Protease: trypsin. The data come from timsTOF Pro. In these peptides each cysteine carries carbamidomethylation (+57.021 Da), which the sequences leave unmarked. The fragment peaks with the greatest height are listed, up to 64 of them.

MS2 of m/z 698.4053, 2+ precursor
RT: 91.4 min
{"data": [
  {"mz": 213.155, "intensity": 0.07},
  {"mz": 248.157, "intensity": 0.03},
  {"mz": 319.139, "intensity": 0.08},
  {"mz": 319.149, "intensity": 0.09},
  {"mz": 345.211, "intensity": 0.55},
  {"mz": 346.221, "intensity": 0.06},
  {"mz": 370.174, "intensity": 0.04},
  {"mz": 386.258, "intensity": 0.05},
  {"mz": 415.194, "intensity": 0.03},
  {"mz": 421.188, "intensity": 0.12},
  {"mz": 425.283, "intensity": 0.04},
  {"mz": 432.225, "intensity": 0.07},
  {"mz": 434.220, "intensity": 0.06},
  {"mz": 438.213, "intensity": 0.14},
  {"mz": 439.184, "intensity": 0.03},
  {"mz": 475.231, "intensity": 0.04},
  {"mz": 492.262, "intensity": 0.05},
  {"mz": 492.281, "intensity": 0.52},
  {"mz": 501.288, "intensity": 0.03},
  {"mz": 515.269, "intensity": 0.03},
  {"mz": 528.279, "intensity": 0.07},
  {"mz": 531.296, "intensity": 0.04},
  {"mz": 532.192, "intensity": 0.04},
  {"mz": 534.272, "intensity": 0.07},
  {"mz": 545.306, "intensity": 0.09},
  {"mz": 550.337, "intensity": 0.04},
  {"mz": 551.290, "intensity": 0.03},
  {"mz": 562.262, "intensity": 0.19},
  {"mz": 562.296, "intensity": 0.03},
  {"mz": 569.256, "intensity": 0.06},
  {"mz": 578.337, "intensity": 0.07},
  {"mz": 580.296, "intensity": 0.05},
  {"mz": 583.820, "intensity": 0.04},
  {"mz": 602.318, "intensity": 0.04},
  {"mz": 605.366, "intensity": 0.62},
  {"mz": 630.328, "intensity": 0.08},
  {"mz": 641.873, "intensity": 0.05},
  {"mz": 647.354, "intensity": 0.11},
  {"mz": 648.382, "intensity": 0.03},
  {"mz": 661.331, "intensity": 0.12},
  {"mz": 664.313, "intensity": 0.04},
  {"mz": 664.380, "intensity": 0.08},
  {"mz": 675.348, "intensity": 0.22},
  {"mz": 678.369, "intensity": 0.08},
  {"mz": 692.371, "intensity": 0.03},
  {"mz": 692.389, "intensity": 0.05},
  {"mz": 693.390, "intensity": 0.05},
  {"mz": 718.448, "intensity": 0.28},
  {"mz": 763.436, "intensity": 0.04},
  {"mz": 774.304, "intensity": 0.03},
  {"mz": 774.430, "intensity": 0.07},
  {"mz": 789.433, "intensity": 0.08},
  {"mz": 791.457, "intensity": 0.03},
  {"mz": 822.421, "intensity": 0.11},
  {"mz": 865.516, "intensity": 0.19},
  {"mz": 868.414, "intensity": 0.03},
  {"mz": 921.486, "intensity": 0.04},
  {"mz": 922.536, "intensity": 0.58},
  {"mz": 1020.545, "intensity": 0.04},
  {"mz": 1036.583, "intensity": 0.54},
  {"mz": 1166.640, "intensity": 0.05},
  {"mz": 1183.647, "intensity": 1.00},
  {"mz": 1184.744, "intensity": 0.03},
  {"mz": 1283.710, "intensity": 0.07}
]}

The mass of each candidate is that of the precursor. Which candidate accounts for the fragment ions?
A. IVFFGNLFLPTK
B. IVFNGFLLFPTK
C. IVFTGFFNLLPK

Candidate B.

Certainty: high, 99%
Identified fragments:
y2: 248.157
y3: 345.211
y4: 492.281
y5: 605.366
y6: 718.448
y7: 865.516
y8: 922.536
y9: 1036.583
y10: 1183.647
y11++: 641.873
b5: 531.296
b6: 678.369
b7: 791.457
y10-NH3: 1166.640
y10-NH3++: 583.820
b6-NH3: 661.331
b7-NH3: 774.430
internal FNG: 319.139
internal NGFL: 432.225